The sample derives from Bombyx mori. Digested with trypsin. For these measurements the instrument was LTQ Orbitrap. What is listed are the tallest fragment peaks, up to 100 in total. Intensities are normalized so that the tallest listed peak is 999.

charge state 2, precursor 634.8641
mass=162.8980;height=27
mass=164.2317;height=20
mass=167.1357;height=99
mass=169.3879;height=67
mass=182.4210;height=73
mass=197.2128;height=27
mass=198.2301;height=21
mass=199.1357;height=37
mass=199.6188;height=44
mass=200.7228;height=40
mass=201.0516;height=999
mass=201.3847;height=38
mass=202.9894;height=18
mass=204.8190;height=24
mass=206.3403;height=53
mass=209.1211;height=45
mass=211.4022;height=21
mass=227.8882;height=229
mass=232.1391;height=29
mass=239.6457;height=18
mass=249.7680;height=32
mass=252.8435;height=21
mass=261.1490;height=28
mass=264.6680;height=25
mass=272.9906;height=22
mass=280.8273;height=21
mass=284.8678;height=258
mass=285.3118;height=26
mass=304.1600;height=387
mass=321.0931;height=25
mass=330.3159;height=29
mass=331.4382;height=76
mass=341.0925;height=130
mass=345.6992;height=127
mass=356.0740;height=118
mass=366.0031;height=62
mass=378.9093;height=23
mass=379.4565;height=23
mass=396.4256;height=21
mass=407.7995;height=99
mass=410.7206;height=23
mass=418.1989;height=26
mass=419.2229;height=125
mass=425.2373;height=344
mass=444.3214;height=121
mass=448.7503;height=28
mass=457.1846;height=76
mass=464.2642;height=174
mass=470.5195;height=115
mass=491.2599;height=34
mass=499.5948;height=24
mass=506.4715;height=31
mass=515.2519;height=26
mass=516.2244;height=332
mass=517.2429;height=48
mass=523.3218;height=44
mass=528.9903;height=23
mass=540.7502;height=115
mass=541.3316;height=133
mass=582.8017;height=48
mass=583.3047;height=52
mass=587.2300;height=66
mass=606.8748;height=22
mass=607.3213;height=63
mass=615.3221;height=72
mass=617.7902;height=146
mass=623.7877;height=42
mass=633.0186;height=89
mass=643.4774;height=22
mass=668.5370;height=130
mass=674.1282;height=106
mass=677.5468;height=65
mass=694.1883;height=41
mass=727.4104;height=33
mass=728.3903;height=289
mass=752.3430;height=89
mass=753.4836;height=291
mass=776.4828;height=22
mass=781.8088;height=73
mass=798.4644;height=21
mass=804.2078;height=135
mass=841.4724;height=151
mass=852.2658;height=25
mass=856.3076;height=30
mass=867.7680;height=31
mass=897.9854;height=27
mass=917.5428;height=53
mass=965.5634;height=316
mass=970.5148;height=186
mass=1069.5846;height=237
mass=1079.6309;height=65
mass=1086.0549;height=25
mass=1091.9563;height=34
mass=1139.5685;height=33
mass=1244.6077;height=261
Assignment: AKVEIVLPN[Deamidated]ER - 0.99
Modified residues: deamidation on N9
Molecular formula: C56H97N15O18
Error: +0.0 ppm
Intensity explained: 27%
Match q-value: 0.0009
Neutral mass: 1267.714 Da
Marked peaks:
mz,ion
304.1600,y2
425.2373,internal VLPN[Deamidated]
523.3218,b5-H2O
541.3316,b5
728.3903,y6
753.4836,b7
841.4724,y7
965.5634,b9
970.5148,y8
1069.5846,y9